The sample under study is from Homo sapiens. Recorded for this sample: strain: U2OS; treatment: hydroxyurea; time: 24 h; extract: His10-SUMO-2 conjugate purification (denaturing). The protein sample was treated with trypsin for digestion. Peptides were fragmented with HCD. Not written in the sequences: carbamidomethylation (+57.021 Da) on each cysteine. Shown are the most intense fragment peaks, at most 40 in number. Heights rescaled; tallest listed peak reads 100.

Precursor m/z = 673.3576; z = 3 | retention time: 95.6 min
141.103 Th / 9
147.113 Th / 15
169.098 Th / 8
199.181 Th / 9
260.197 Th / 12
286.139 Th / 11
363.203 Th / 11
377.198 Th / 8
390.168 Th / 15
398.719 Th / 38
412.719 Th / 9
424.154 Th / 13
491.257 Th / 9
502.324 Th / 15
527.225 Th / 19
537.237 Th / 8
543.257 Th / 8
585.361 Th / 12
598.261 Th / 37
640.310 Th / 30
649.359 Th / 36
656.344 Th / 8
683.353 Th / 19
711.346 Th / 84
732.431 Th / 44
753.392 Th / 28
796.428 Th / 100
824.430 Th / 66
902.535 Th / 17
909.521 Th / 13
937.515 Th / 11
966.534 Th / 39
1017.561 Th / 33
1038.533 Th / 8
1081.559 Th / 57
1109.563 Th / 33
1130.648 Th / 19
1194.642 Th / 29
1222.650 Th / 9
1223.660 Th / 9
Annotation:
y_1 147.113
y_2 260.197
y_4 502.324
y_5 649.359
y_6 796.428
y_6 2+ 398.719
y_7 909.521
y_8 966.534
y_9 1081.559
y_10 1194.642
b_2 169.098
b_5 598.261
b_6 711.346
b_7 824.430
b_7 2+ 412.719
b_8 937.515
b_10 1109.563
b_11 1222.650
y_5-CH4SO 585.361
y_6-CH4SO 732.431
y_8-CH4SO 902.535
y_9-CH4SO 1017.561
y_10-CH4SO 1130.648
a_2 141.103
a_6 683.353
int. IDG 286.139
int. PYE 390.168
int. FM(ox)E 424.154
int. PYEH 527.225
int. LFM(ox)E 537.237
int. YEHL 543.257
int. PYEHL 640.310
int. PYEHLI 753.392
b_11 iso1 1223.660
Best hit: APYEHLIIDGLFM(ox)EILK (90%)
Elemental formula: C95H148N20O26S
Calculated monoisotopic mass: 2017.0594 Da
Backbone bonds with an ion: 12 of 16
Protein match: E3 SUMO-protein ligase PIAS1 (PIAS1, O75925)
Residues: 381-397
Precursor neutral mass: 2017.051 Da